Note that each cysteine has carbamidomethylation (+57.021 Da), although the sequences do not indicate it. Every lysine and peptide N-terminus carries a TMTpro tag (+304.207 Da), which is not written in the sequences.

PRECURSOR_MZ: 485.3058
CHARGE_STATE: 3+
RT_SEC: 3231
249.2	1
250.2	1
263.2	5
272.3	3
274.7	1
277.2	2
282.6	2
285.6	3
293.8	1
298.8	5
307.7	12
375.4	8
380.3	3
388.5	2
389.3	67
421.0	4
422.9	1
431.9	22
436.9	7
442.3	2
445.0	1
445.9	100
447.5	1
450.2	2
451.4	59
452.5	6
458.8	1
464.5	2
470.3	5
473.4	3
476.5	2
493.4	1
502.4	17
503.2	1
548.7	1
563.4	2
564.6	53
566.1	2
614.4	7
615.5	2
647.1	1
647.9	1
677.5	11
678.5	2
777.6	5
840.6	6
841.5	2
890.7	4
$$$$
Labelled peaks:
272.3 → b2(2+)
307.7 → b3(2+)
380.3 → b4-18(2+)
389.3 → b4(2+)
421.0 → y4(2+)
436.9 → b5-18(2+)
442.3 → b1
445.9 → b5(2+)
451.4 → y1
452.5 → y1+i
502.4 → b6(2+)
564.6 → y2
614.4 → b3
615.5 → b3+i
677.5 → y3
678.5 → y3+i
777.6 → b4
840.6 → y4
841.5 → y4+i
Top hit: HTAYLIK
P(correct): 99%
Next best: none found
PTMs: only the fixed ones | Calculated mass: 1452.8950 Da | Mass error: +0.4 ppm | Explained intensity: 81% | Bond coverage: 6 of 6 | From protein: Cytochrome b-c1 complex subunit 1, mitochondrial (Uqcrc1, Q9CZ13) | Position in protein: 128-134

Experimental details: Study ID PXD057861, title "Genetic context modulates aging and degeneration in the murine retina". Sample organism: Mus musculus. Sample conditions: material: retina; mixed conditions: nine mouse strains at 4, 12 and 18 months, both sexes, plus pooled carrier channel. Enzyme used for proteolysis: trypsin. Acquisition: CID on Orbitrap Eclipse. Fragments were measured at unit resolution, so match them within 0.5 m/z.